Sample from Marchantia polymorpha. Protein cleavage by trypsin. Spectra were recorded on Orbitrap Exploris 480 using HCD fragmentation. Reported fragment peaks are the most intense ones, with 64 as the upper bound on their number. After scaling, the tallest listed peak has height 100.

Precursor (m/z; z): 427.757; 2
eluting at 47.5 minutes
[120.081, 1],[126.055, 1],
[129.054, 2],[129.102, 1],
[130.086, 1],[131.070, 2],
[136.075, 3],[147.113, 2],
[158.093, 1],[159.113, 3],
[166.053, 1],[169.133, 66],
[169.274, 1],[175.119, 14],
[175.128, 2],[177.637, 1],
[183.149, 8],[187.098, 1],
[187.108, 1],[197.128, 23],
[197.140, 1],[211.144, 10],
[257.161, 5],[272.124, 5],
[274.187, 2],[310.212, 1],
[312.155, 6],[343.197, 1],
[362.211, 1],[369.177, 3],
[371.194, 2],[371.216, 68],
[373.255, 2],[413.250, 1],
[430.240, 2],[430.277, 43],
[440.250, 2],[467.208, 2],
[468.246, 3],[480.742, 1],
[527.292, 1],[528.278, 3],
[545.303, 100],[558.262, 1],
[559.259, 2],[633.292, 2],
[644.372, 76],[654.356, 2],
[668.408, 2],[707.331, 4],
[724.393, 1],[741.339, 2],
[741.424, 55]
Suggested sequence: IPVDGVVR (secure)
Share of listed intensity explained: 91% | Cleavages seen: 7 of 7 | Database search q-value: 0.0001 | Source protein: HMA domain-containing protein (AXG93_1217s1280, A0A176VVL3) | Protein positions: 472-479 | Observed mass: 853.499 Da | Stretches of unproven order: none
Peak annotations: y5 at 545.303 | y6 at 644.372 | y7++ at 371.216 | PV-CO internal at 169.133 | y7 at 741.424 | y4 at 430.277 | PV internal at 197.128 | y1 at 175.119 | b2 at 211.144 | a2 at 183.149 | PVD internal at 312.155 | y2-NH3 at 257.161 | VDG internal at 272.124 | PVDGV internal at 468.246 | y5-NH3 at 528.278 | PVDG internal at 369.177 | VDGV internal at 371.194 | y2 at 274.187 | y3 at 373.255 | y1-NH3 at 158.093 | b3 at 310.212 | y5-H2O at 527.292 | y4-NH3 at 413.250 | y7-H2O++ at 362.211 | y7-NH3 at 724.393